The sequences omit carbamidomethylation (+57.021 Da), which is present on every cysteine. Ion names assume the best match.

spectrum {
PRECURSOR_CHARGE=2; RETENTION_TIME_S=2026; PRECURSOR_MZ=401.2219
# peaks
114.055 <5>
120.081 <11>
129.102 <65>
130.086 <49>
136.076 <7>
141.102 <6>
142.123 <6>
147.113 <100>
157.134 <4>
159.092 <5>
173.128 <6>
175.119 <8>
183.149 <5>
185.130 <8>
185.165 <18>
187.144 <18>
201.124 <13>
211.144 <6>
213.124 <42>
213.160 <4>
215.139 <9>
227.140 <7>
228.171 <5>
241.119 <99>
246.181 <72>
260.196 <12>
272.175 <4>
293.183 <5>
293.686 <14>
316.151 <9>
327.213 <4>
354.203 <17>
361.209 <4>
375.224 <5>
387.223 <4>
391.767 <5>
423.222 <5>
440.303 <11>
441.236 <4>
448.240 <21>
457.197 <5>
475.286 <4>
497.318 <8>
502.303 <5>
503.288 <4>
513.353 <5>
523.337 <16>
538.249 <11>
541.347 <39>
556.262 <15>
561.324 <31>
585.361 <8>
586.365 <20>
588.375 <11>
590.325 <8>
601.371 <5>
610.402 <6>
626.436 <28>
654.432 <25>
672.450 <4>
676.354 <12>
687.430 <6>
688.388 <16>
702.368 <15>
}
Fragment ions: 129.102 is y1-H2O | 130.086 is y1-NH3 | 147.113 is y1 | 173.128 is int(IS-CO) | 201.124 is int(IS) | 213.124 is a2 | 228.171 is y2-H2O | 241.119 is b2 | 246.181 is y2 | 316.151 is int(DIS) | 354.203 is b3 | 361.209 is y3 | 423.222 is b4-H2O | 441.236 is b4 | 448.240 is y4 | 538.249 is b5-H2O | 556.262 is b5 | 561.324 is y5 | 676.354 is y6
Top hit: (+26.02)-VDISDVK (0.85)
Modified residues: an acetaldehyde adduct on the N-terminus | Precursor mass error: +1.6 ppm | Bonds covered: 6 of 6 | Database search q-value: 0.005 | Protein: Large ribosomal subunit protein eL6 (Rpl6, P47911) | Protein positions: 209-215 | Species: Mus musculus

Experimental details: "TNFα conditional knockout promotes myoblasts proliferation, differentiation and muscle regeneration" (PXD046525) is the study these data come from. The specimen is from Mus musculus. Digestion was done with trypsin. Run on Orbitrap Exploris 480, fragmented with HCD.